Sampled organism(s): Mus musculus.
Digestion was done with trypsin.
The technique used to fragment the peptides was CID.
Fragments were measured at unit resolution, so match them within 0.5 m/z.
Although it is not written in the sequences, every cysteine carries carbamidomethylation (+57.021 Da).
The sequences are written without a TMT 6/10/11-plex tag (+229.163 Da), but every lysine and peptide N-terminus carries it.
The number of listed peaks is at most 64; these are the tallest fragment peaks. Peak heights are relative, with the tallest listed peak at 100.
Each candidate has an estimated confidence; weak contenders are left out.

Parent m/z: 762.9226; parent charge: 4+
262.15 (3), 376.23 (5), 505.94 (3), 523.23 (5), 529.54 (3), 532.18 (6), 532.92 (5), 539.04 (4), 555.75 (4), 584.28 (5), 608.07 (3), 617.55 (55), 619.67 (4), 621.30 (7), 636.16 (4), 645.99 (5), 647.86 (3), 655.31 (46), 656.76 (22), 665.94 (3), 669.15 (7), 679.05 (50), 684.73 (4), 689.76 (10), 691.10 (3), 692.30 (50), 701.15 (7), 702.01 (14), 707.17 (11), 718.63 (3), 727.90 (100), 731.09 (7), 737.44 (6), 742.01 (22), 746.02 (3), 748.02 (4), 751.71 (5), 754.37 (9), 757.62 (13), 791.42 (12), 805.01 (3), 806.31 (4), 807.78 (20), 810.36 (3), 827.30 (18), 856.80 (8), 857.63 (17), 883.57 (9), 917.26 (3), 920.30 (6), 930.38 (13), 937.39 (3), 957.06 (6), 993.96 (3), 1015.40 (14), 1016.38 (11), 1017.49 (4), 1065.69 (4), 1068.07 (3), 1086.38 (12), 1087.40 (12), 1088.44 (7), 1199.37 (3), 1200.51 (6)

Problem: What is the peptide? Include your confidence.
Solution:
- RYQAEADAPVALVVHIAPESVLIDSR 99%

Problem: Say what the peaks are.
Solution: y2 (262.15), b15^3 (617.55), b16^3 (655.31), y19-H2O^3 or b10-H2O^2 (656.76), b17^3 (679.05), b19^3 (754.37), b12^2 (757.62), y23^3 (791.42), b13^2 (807.78), b14^2 (856.80), b6-H2O (930.38), y9 (1015.40), y9 iso1 (1016.38), y10 (1086.38), y11 (1199.37)

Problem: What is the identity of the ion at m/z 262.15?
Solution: The ion y2 gives the peak at m/z 262.15; it corresponds to the last 2 residues (SR), charge 1+.

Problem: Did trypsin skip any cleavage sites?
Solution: The sequence shows 1: after R1.

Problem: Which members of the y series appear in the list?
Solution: y2, y9, y10, y11 and y23.